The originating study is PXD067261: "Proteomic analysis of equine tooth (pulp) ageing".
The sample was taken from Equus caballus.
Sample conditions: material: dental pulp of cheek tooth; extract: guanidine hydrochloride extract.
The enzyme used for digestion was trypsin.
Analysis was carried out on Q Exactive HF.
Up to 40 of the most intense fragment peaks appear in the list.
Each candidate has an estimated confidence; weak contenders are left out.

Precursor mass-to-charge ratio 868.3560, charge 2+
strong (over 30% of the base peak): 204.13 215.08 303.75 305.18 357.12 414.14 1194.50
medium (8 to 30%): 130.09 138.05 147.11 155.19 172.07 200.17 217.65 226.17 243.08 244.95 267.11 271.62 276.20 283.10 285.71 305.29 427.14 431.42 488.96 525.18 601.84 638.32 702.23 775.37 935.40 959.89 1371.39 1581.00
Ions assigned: 147.11 is y1+; 204.13 is y2+; 305.18 is y3+; 638.32 is y6+; 775.37 is y7+; 935.40 is y8+; 1194.50 is y10+; 243.08 is b2+; 357.12 is b3+; 414.14 is b4+; 702.23 is b6+; 130.09 is y1-NH3+; 525.18 is b5-NH3+; 215.08 is a2+; 172.07 is internal NG; 267.11 is internal HE; 427.14 is internal C(+57.02)HE
Best candidate: C(+39.99)VNGQC(+57.02)VC(+57.02)HEGFTGK, probability 0.75
Observed mass: 1734.697 Da